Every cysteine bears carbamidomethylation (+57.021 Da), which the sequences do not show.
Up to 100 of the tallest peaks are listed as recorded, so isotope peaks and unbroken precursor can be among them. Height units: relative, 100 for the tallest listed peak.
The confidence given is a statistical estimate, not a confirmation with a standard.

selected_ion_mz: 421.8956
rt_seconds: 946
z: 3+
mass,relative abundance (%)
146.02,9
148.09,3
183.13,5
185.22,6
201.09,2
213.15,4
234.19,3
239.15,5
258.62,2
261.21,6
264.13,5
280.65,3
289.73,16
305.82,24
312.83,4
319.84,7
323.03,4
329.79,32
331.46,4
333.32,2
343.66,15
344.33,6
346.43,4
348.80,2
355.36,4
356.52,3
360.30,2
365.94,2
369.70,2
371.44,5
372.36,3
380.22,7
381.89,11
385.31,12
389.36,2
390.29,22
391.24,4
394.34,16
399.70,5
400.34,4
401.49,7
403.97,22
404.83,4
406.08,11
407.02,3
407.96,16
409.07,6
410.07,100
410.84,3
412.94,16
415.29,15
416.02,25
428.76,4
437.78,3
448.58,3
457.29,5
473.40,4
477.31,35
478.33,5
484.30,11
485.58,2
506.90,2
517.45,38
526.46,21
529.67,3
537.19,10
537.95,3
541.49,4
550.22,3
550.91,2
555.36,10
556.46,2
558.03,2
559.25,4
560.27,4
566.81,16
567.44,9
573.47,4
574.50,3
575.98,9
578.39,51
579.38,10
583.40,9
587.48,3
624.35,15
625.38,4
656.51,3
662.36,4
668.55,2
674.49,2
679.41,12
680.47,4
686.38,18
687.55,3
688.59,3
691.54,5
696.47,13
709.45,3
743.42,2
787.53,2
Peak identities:
234.19	y2 +SK
333.32	y3 +V
390.29	y4 +G
477.31	y5 +S
578.39	y6 +T
289.73	y6^2
709.45	y7 +M
526.46	y10^2 +RDA
575.98	y11^2 +V
213.15	b2 +LV
484.30	b4 +RD
555.36	b5 +A
686.38	b6 +M
343.66	b6^2
787.53	b7 +T
394.34	b7^2
381.89	y8-H2O^2
517.45	y10-H2O^2
566.81	y11-H2O^2
385.31	b7-H2O^2
416.02	p-H2O^3
391.24	y4 M+1
478.33	y5 M+1
556.46	b5 M+1
579.38	y6 M+1
687.55	b6 M+1
Candidates, best first:
  LVRDAMTSGVSK	99%
Molecular formula: C52H94N16O18S
Calculated mass: 1262.6653 Da
Mass error: -0.2 ppm
Share of listed intensity explained: 41%
Order taken from the database: R3-D4, S11-K12

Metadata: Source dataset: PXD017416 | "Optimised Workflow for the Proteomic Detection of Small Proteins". The biological material was derived from Bacillus subtilis subsp. subtilis str. 168. The sample: strain: 168 trp+; material: cells (intracellular proteins); extract: Lys-C digest; method: LTQ Orbitrap Elite, CID. The fragments were produced by CID. Fragments were measured at unit resolution, so match them within 0.5 m/z.